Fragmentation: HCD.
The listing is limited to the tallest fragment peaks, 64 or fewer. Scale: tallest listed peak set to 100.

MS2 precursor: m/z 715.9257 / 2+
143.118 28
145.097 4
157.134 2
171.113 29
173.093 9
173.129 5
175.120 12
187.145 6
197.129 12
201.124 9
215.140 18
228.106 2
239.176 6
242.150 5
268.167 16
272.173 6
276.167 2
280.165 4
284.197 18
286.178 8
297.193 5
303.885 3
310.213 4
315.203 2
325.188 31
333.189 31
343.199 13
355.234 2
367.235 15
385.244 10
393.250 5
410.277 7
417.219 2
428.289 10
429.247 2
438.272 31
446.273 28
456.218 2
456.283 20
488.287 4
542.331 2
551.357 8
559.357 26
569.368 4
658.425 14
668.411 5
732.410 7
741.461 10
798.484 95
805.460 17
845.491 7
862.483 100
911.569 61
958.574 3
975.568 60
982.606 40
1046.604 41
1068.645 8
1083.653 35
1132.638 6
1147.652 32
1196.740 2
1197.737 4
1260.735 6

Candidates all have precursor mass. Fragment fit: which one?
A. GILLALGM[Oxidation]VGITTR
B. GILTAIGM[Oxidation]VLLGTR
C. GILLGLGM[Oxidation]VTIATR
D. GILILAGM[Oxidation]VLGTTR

Answer: B
How many b and y ions does each candidate match? 6 for A, 18 for B, 6 for C and 6 for D.

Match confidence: firm, 99%
Assignments:
175.12: y1+
276.17: y2+
333.19: y3+
446.27: y4+
559.36: y5+
658.43: y6+
805.46: y7+
862.48: y8+
975.57: y9+
488.29: y9++
1046.60: y10+
1147.65: y11+
1260.74: y12+
171.11: b2+
284.20: b3+
385.24: b4+
456.28: b5+
569.37: b6+
429.25: y4-NH3+
542.33: y5-NH3+
741.46: y7-CH4SO+
798.48: y8-CH4SO+
911.57: y9-CH4SO+
982.61: y10-CH4SO+
1083.65: y11-CH4SO+
1196.74: y12-CH4SO+
367.24: b4-H2O+
438.27: b5-H2O+
551.36: b6-H2O+
143.12: a2+
428.29: a5+
145.10: internal TA-CO
173.09: internal TA
187.15: internal LT-CO
197.13: internal LT-H2O
215.14: internal LT
242.15: internal AIG
268.17: internal LTA-H2O
286.18: internal LTA
343.20: internal TAIG
417.22: internal IGM[Oxidation]V